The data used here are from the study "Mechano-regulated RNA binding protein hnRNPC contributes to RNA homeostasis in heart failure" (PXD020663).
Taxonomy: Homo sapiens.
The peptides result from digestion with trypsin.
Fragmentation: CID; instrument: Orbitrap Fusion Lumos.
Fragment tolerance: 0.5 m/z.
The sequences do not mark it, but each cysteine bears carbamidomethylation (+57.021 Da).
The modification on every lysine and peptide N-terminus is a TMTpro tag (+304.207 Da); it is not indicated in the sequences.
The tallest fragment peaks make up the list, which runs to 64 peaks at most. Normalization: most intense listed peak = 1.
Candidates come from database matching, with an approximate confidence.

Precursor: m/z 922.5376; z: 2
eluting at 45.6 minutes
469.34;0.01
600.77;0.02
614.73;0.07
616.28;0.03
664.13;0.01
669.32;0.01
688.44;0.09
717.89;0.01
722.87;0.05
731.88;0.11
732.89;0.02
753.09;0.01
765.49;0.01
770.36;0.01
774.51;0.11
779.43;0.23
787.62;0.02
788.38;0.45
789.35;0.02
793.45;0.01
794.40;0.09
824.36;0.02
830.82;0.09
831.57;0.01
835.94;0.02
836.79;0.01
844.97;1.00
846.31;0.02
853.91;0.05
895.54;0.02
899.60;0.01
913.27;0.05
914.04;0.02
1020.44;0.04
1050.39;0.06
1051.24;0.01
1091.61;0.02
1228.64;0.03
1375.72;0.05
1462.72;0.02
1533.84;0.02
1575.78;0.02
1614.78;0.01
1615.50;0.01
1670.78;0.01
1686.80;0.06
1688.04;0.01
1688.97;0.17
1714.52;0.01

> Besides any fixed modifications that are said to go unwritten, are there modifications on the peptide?
No, none.

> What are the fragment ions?
ion	m/z
y(5)	616.28
y(9)	1050.39
b(2)	794.40
b(4)	1020.44
b(5)	1091.61
b(6)	1228.64
b(6) 2+	614.73
b(7)	1375.72
b(7) 2+	688.44
b(8)	1462.72
b(8) 2+	731.88
b(9)	1575.78
b(9) 2+	788.38
b(10)	1688.97
b(10) 2+	844.97
b(8)-H2O 2+	722.87
b(9)-H2O 2+	779.43
b(10)-H2O 2+	835.94
y(9) iso1	1051.24

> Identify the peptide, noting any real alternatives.
GKPEAHFSLIH
ID confidence: confident
Alternatives: n/a

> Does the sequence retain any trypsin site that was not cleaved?
No missed sites.

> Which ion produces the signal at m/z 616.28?
The annotation at m/z 616.28 is y(5), which stands for the last 5 residues (FSLIH), charge 1+.

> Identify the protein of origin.
Myosin-1 (MYH1, P12882), residues 574 to 584 (other genes whose proteins hold it: 1).